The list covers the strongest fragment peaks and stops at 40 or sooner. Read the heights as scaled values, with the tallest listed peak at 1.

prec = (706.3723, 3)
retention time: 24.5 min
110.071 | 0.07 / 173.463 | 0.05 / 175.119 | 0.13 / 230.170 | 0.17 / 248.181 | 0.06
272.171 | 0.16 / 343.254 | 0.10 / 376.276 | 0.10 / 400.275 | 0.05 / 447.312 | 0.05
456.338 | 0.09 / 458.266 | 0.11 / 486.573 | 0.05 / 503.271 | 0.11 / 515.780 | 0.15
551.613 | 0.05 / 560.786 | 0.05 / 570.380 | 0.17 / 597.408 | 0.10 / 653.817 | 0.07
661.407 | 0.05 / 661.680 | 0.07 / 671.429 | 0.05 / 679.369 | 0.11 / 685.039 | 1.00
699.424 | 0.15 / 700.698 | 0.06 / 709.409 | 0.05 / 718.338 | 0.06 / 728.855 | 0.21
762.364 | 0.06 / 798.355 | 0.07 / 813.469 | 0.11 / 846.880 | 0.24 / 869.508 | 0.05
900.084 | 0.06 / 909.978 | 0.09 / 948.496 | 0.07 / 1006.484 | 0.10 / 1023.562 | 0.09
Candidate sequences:
1. [TMT6plex]-FLRPGDDSSHDLM[Oxidation]LLR	0.90
PTMs: a TMT 6/10/11-plex tag on the N-terminus and oxidation on M13 | Molecular formula: C89[13C]4H150N25[15N]O28S | Share of listed intensity explained: 46% | From protein: Prostate-specific antigen (KLK3, P07288) | Species: Homo sapiens | Measured neutral mass: 2116.095 Da
Ions assigned: y1 = 175.12, y5 = 661.41, b6++ = 458.27, b7++ = 515.78, b11++ = 728.86, y5-CH4SO = 597.41, y9-CH4SO = 1023.56, prec-CH4SO+++ = 685.04, prec-NH3+++ = 700.70, immonium H = 110.07, whole tag = 230.17

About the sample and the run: The sample material stems from Homo sapiens. The sample: material: sperm from semen; clinical group: normal. enzyme=trypsin. For these measurements the instrument was Orbitrap Fusion and fragmentation was done by HCD.